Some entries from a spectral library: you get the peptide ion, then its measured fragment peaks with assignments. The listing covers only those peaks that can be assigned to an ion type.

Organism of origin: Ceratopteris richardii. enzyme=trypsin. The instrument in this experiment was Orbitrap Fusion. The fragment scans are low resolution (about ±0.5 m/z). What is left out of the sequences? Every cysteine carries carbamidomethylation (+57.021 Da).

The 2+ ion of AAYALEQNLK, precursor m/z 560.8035
306.1 90 b3+
349.1 49 a4+
374.3 141 y3+
375.4 15 y3+ isotope
377.2 179 b4+
378.3 30 b4+ isotope
462.2 82 a5+
490.0 999 y8++
502.3 124 y4+
503.3 35 y4+ isotope
613.3 42 y5-H2O+
614.3 74 y5-NH3+
615.4 23 y5-NH3+ isotope
619.3 98 b6+
620.2 30 b6+ isotope
631.3 442 y5+
632.3 71 y5+ isotope
744.4 360 y6+
745.4 120 y6+ isotope
747.3 78 b7+
748.3 29 b7+ isotope
815.4 273 y7+
816.4 86 y7+ isotope
861.3 34 b8+
957.3 29 b9-NH3+
974.4 149 b9+
975.4 73 b9+ isotope
978.5 74 y8+
979.5 23 y8+ isotope
Probability correct: 99%

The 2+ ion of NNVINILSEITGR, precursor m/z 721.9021
229.2 134 b2+
232.2 110 y2+
311.0 67 b3-NH3+
328.1 509 b3+
333.2 141 y3+
441.2 142 b4+
446.3 265 y4+
555.3 108 b5+
575.2 140 y5+
576.4 67 y5+ isotope
644.4 68 y6-H2O+
651.4 227 b6-NH3+
652.3 57 b6-NH3+ isotope
662.3 682 y6+
663.3 161 y6+ isotope
668.4 358 b6+
669.4 116 b6+ isotope
713.2 770 precursor-H2O++
775.5 626 y7+
776.4 235 y7+ isotope
868.4 74 b8+
979.5 124 b9-H2O+
1002.5 795 y9+
1003.5 224 y9+ isotope
1110.5 183 b10+
1111.6 90 b10+ isotope
1115.6 999 y10+
1116.7 648 y10+ isotope
1194.6 174 b11-NH3+
1211.6 156 b11+
1212.4 84 b11+ isotope
1214.7 190 y11+
1215.7 146 y11+ isotope
Probability correct: 99%